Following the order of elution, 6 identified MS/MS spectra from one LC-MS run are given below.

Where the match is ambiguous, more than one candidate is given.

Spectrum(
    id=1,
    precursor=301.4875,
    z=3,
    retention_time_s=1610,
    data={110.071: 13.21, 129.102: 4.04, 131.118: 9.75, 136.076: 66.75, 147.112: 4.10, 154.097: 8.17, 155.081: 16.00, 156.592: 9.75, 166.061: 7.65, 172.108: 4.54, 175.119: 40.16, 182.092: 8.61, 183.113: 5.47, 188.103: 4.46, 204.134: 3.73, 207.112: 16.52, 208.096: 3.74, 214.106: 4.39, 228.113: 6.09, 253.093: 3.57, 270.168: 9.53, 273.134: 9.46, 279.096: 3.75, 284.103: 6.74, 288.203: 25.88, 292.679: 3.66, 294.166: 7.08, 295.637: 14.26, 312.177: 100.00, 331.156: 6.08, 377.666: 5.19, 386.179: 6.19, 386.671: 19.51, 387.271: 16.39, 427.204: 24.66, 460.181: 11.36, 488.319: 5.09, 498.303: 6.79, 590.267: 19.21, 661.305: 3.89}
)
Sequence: LQAYDHR
Certainty: near certain, 99%
Precursor error: +0.1 ppm | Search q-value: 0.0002
Peaks accounted for: y_1 (175.119); y_2 (312.177); y_2^2+ (156.592); y_3 (427.204); y_3^2+ (214.106); y_4 (590.267); y_4^2+ (295.637); y_5 (661.305); y_5^2+ (331.156); y_2-18 (294.166); y_6-18^2+ (386.179); y_6-17^2+ (386.671); internal DH (253.093); internal YD (279.096); immonium H (110.071); immonium Y (136.076)

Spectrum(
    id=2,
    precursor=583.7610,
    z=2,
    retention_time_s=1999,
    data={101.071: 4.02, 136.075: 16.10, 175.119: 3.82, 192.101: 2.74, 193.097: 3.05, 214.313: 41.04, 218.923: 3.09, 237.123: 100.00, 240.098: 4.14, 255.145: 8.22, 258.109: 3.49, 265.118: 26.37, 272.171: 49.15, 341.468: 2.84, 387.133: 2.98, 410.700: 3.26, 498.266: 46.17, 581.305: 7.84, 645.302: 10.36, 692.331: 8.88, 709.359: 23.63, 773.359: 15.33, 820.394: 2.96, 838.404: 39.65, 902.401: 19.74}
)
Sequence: TYEQM(ox)PEPR
Certainty: near certain, 99%
Precursor error: +0.1 ppm | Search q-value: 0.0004
Peaks accounted for: y_1 (175.119); y_2 (272.171); y_4 (498.266); y_5 (645.302); y_6 (773.359); y_7 (902.401); b_2 (265.118); y_2-17 (255.145); y_5-64 (581.305); y_6-64 (709.359); y_7-64 (838.404); a_2 (237.123); internal EQ-18 (240.098); internal EQ (258.109); immonium Q (101.071); immonium Y (136.075)

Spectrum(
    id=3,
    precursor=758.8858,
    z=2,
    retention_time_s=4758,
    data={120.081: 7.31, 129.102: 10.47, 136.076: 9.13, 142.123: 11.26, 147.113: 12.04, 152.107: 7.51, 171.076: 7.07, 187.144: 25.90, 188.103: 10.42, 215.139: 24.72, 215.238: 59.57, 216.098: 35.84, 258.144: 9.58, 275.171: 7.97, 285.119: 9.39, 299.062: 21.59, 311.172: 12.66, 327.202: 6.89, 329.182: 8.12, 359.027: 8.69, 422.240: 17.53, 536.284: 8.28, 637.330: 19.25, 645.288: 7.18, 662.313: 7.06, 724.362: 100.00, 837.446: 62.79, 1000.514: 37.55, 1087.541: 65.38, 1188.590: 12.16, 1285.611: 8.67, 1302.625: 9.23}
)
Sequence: LTNTSYISTNFQK
Certainty: near certain, 99%
Precursor error: +0.1 ppm | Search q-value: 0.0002
Peaks accounted for: y_1 (147.113); y_2 (275.171); y_3 (422.240); y_4 (536.284); y_5 (637.330); y_6 (724.362); y_7 (837.446); y_8 (1000.514); y_9 (1087.541); y_10 (1188.590); y_11 (1302.625); b_2 (215.139); b_3 (329.182); y_1-18 (129.102); y_2-17 (258.144); y_11-17 (1285.611); b_3-18 (311.172); b_6-18 (662.313); a_2 (187.144); internal TN-28 (188.103); internal TN (216.098); immonium F (120.081); immonium Y (136.076)

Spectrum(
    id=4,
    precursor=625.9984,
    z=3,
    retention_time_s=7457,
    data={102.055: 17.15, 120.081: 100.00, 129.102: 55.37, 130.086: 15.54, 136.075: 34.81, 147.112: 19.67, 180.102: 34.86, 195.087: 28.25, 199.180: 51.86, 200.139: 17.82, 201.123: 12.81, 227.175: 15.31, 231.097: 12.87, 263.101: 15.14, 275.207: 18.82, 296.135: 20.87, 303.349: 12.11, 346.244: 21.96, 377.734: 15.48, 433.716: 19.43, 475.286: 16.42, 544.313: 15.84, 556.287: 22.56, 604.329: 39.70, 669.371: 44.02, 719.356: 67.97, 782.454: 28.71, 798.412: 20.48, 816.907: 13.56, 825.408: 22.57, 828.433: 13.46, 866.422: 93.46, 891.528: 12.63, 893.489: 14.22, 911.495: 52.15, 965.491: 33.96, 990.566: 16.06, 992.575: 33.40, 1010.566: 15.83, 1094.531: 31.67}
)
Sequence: IIGHTFIEVFDEEAKK
Certainty: near certain, 99%
Precursor error: -2.4 ppm | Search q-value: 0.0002
Peaks accounted for: y_1 (147.112); y_2 (275.207); y_3 (346.244); y_4 (475.286); y_5 (604.329); y_6 (719.356); y_7 (866.422); y_7^2+ (433.716); y_8 (965.491); y_9 (1094.531); y_14^2+ (825.408); b_2 (227.175); b_6 (669.371); b_7 (782.454); b_8 (911.495); b_9 (1010.566); y_1-18 (129.102); y_1-17 (130.086); b_8-18 (893.489); a_2 (199.180); internal GH (195.087); internal AK (200.139); internal FD (263.101); internal GHT (296.135); immonium E (102.055); immonium F (120.081)

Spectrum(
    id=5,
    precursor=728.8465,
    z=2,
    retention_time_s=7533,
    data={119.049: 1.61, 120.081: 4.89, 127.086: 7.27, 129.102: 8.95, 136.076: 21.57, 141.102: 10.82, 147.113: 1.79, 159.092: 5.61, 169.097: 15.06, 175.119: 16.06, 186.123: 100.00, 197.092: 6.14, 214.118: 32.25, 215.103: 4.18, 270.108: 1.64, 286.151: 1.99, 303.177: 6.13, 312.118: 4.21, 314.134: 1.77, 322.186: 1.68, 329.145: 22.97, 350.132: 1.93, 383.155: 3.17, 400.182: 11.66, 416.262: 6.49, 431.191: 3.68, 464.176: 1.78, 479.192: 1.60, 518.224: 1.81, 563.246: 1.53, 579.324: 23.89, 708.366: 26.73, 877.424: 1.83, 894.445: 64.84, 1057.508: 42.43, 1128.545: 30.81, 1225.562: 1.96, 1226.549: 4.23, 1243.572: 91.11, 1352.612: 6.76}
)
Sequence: NVDAYWEYLQR
Certainty: near certain, 99%
Precursor error: +0.1 ppm | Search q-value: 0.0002
Peaks accounted for: y_1 (175.119); y_2 (303.177); y_3 (416.262); y_4 (579.324); y_5 (708.366); y_6 (894.445); y_7 (1057.508); y_8 (1128.545); y_9 (1243.572); b_2 (214.118); b_3 (329.145); b_4 (400.182); b_5 (563.246); y_2-17 (286.151); y_6-17 (877.424); y_9-18 (1225.562); y_9-17 (1226.549); b_2-17 (197.092); b_3-17 (312.118); b_4-17 (383.155); a_2 (186.123); internal VD (215.103); internal DAY (350.132); internal YWE (479.192); immonium Y (136.076); immonium W (159.092)

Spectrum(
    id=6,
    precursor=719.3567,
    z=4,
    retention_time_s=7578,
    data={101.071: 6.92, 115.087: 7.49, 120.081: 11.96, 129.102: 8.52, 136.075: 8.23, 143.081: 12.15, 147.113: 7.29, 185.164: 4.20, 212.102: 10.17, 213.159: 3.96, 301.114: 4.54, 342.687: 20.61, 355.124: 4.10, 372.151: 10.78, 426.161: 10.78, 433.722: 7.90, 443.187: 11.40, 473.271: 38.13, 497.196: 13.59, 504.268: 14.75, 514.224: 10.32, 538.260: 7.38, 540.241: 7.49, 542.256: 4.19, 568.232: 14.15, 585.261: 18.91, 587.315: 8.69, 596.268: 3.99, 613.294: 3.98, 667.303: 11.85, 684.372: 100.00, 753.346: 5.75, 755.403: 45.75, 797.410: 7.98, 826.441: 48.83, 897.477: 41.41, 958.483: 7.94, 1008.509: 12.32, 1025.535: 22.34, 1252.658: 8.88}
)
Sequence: AANDAAAVISVGTC(cam)SSFGGIQAAAPNPTGAK
Certainty: near certain, 99%
Precursor error: -0.0 ppm | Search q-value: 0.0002
Peaks accounted for: y_1 (147.113); y_5 (473.271); y_6 (587.315); y_7 (684.372); y_7^2+ (342.687); y_8 (755.403); y_9 (826.441); y_10 (897.477); y_11 (1025.535); y_14 (1252.658); b_2 (143.081); b_4 (372.151); b_5 (443.187); b_6 (514.224); b_7 (585.261); b_9 (797.410); y_1-18 (129.102); y_11-17 (1008.509); y_11-18^2+ (504.268); b_4-17 (355.124); b_5-17 (426.161); b_6-17 (497.196); b_7-17 (568.232); b_8-17 (667.303); a_2 (115.087); internal VI-28 (185.164); internal PN (212.102); internal VI (213.159); internal AND (301.114); internal PNPTGA (538.260); immonium Q (101.071); immonium F (120.081)

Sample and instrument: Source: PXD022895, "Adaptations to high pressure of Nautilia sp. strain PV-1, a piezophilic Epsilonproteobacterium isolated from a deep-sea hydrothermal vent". The sample analysed here came from Nautilia sp. PV-1. The study examines how hydrostatic pressure affects protein expression in a piezophilic, thermophilic, chemolithoautotrophic deep-sea vent bacterium. Cells were grown in a high-pressure continuous culture at high pressure (20 MPa) and low pressure, and in low-pressure batch culture, and compared by label-free spectral-counting proteomics with two biological and two technical replicates. Sample conditions: strain: PV-1; material: cells; genome: NZ_CP026530. Protease for the digest: trypsin. The instrument in this experiment was Q Exactive HF.